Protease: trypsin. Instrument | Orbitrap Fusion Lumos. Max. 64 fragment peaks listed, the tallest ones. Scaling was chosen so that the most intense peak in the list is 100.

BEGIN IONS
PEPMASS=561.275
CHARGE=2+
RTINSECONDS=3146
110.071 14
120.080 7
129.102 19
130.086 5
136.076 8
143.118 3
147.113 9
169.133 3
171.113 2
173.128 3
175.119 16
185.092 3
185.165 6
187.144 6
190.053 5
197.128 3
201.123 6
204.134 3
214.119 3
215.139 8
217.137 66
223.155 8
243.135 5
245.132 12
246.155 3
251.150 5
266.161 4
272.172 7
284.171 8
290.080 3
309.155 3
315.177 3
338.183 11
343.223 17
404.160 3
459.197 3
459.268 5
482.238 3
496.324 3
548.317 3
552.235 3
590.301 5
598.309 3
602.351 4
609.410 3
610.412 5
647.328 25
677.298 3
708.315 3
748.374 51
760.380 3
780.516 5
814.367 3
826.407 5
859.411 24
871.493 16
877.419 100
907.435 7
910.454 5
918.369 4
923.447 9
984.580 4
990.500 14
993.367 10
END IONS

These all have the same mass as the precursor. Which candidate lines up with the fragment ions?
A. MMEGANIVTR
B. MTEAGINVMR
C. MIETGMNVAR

MIETGMNVAR, option C.

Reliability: almost certain
Matched peaks:
143.12  int. VA-CO
171.11  int. VA
175.12  y_1+
214.12  int. NV
215.14  int. IE-CO
217.14  a_2+
243.14  int. IE
245.13  b_2+
246.16  y_2+
404.16  int. TGMN
459.27  y_4+
590.30  y_5+
647.33  y_6+
748.37  y_7+
859.41  y_8-H2O+
877.42  y_8+
990.50  y_9+